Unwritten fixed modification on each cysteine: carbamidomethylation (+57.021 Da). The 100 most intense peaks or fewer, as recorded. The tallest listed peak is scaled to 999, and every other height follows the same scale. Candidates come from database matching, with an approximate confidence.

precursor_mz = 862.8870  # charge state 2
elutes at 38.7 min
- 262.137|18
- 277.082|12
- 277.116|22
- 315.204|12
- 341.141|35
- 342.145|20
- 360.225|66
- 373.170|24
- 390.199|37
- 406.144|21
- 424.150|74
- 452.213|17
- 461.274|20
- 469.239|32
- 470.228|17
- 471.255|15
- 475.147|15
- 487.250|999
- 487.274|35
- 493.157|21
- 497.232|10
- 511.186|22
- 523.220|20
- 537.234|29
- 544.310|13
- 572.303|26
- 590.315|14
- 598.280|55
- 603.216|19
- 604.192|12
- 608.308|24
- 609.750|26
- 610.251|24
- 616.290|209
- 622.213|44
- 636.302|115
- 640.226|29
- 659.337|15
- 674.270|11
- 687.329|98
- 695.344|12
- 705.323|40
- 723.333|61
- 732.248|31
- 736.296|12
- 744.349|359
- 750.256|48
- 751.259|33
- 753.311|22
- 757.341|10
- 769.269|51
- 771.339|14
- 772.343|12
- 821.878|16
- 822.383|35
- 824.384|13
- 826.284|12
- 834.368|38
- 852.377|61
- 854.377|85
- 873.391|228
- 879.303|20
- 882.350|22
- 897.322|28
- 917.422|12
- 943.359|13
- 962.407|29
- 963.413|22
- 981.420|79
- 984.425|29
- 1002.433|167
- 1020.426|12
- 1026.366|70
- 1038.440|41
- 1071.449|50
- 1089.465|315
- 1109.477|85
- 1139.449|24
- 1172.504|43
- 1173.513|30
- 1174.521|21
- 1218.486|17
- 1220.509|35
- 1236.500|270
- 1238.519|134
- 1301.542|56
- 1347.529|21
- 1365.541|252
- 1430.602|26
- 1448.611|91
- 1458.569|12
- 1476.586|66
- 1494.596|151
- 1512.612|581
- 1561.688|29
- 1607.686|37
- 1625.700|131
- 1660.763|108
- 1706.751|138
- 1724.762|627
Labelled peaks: 262.14 [y2], 390.20 [y3], 487.25 [y4], 616.29 [y5], 687.33 [y6], 744.35 [y7], 873.39 [y8], 1002.43 [y9], 1089.47 [y10], 1236.50 [y11], 1365.54 [y12], 1512.61 [y13], 1625.70 [y14], 360.23 [b3], 636.30 [b5], 723.33 [b6], 852.38 [b7], 981.42 [b8], 1038.44 [b9], 1109.48 [b10], 1238.52 [b11], 373.17 [y3-17], 469.24 [y4-18], 598.28 [y5-18], 984.43 [y9-18], 1071.45 [y10-18], 1172.50 [y11-64], 1218.49 [y11-18], 609.75 [y11-18^2+], 1301.54 [y12-64], 1347.53 [y12-18], 674.27 [y12-18^2+], 1448.61 [y13-64], 1494.60 [y13-18], 1561.69 [y14-64], 1607.69 [y14-18], 471.26 [b4-18], 572.30 [b5-64], 659.34 [b6-64], 705.32 [b6-18], 834.37 [b7-18], 917.42 [b8-64], 1020.43 [b9-18], 1174.52 [b11-64], 1220.51 [b11-18], 608.31 [a5], 695.34 [a6], 824.38 [a7], 854.38 [precursor-17^2+], 1724.76 [precursor], 277.08 [EM[+15.9949] internal], 277.12 [FE internal], 341.14 [PQD internal], 406.14 [FEM[+15.9949]-18 internal], 424.15 [FEM[+15.9949] internal], 493.16 [EM[+15.9949]SE internal], 511.19 [FEM[+15.9949]S internal], 537.23 [LFEM[+15.9949] internal], 610.25 [y11-18^2+ isotope], 1173.51 [y11-64 isotope]
Top candidate: VLFEM[+15.9949]SEEGAEPQDK (confident)
PTMs: oxidation on M5
Calculated monoisotopic mass: 1723.7611 Da
Precursor error: -0.9 ppm
Explained intensity: 84%
Cleavages seen: 13 of 14
From protein: Angiotensinogen (agt, A0A8D0DFR4)
Precursor neutral mass: 1723.759 Da
Order taken from the database: D14-K15

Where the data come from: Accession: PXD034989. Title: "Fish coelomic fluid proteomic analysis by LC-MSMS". Enzyme: trypsin. Mass spectrometer used: timsTOF Pro.